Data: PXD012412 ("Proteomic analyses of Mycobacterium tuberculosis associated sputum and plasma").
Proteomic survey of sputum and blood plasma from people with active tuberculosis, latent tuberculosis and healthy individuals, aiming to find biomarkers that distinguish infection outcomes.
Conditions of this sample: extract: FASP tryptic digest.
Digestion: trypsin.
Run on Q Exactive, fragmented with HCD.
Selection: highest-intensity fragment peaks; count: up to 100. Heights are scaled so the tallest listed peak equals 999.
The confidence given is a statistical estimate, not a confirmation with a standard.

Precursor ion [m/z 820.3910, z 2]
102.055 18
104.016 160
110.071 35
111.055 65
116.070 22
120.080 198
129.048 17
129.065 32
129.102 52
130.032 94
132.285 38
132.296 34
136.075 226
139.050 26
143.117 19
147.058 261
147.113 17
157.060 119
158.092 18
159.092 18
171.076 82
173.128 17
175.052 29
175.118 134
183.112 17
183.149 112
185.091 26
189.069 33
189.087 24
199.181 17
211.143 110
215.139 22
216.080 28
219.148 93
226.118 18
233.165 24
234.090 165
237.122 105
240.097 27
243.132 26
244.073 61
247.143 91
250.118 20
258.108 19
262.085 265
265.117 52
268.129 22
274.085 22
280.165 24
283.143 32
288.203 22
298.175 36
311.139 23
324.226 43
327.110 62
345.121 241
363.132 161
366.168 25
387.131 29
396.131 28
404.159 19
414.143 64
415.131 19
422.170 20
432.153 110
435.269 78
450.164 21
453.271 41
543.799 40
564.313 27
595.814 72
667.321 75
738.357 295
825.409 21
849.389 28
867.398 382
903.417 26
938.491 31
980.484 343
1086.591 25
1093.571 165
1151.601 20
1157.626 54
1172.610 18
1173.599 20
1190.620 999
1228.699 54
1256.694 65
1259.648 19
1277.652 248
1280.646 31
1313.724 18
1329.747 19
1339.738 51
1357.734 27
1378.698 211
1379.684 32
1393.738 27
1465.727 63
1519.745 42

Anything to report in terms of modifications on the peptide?
Affirmative: propionamide on C1.

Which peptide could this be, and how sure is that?
C(+71.04)STSPLLEACEFLR (confidence 0.90)

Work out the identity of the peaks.
y1 (175.118) | y2 (288.203) | y3 (435.269) | y4 (564.313) | y5 (667.321) | y6 (738.357) | y7 (867.398) | y8 (980.484) | y9 (1093.571) | y10 (1190.620) | y10(2+) (595.814) | y11 (1277.652) | y12 (1378.698) | y13 (1465.727) | b2 (262.085) | b3 (363.132) | b4 (450.164) | y1-NH3 (158.092) | y7-H2O (849.389) | y10-H2O (1172.610) | y10-NH3 (1173.599) | y11-H2O (1259.648) | b2-H2O (244.073) | b3-H2O (345.121) | b4-H2O (432.153) | a1 (147.058) | a2 (234.090) | a4 (422.170) | internal ST-H2O (171.076) | internal AC (175.052) | internal PL-CO (183.149) | internal SP (185.091) | internal ST (189.087) | internal PL (211.143) | internal LE-CO (215.139) | internal LE (243.132) | internal SPL-H2O (280.165) | internal SPL (298.175) | internal PLL (324.226) | internal PLLE (453.271) | E immonium (102.055) | F immonium (120.080)

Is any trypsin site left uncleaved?
No, none.